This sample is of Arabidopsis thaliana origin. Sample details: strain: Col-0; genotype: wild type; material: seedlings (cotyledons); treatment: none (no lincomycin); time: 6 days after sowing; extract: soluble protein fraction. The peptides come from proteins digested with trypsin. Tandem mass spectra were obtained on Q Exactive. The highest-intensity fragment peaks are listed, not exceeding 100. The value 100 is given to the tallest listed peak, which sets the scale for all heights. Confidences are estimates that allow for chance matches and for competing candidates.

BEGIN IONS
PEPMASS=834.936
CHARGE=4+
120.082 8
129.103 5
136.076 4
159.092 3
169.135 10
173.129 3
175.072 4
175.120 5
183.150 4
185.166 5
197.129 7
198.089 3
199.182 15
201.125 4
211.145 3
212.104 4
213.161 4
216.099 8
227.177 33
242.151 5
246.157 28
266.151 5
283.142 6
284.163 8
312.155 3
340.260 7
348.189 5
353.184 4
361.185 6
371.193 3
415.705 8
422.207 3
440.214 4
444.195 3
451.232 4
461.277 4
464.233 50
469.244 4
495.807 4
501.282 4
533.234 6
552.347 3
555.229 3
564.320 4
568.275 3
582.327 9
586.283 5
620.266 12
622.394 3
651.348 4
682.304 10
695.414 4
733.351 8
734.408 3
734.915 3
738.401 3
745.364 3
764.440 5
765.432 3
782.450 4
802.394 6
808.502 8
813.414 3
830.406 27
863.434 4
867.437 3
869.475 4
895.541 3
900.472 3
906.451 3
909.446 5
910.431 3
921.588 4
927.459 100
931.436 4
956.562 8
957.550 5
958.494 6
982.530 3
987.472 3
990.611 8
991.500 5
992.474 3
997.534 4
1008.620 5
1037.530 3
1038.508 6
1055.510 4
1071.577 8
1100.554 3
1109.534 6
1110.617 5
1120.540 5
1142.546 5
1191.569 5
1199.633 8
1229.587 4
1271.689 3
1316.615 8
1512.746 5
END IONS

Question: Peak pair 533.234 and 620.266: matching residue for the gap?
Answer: Subtraction gives 87.032, which matches the residue mass of serine (S) (87.032).

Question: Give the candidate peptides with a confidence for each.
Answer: ILIPNASVLSLSQLQC[+57.0215]SPVSSSQPPLSGDDAR
Reliability: very high

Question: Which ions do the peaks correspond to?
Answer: 169.135 = int. PV-CO; 173.129 = int. LS-CO; 175.072 = int. SS; 175.120 = y1; 183.150 = int. IP-CO; 185.166 = int. VL-CO; 197.129 = int. PV; 198.089 = int. SQ-H2O; 199.182 = a2; 201.125 = int. LS; 211.145 = int. IP; 212.104 = int. PN; 213.161 = int. VL; 216.099 = int. SQ; 227.177 = b2; 242.151 = int. QL; 246.157 = y2; 266.151 = int. SPV-H2O; 283.142 = int. PNA; 284.163 = int. SPV; 340.260 = b3; 361.185 = y3; 371.193 = int. SPVS; 415.705 = y8²⁺; 444.195 = int. C[+57.0215]SPV; 464.233 = y9²⁺; 469.244 = int. PNASV; 533.234 = y5; 582.327 = int. PNASVL; 586.283 = int. PVSSSQ; 620.266 = y6; 622.394 = b6; 733.351 = y7; 808.502 = b8; 830.406 = y8; 909.446 = y9-H2O; 910.431 = y9-NH3; 921.588 = b9; 927.459 = y9; 990.611 = b10-H2O; 992.474 = y19-NH3²⁺; 1008.620 = b10; 1055.510 = y10; 1142.546 = y11; 1229.587 = y12; 1316.615 = y13; 1512.746 = y15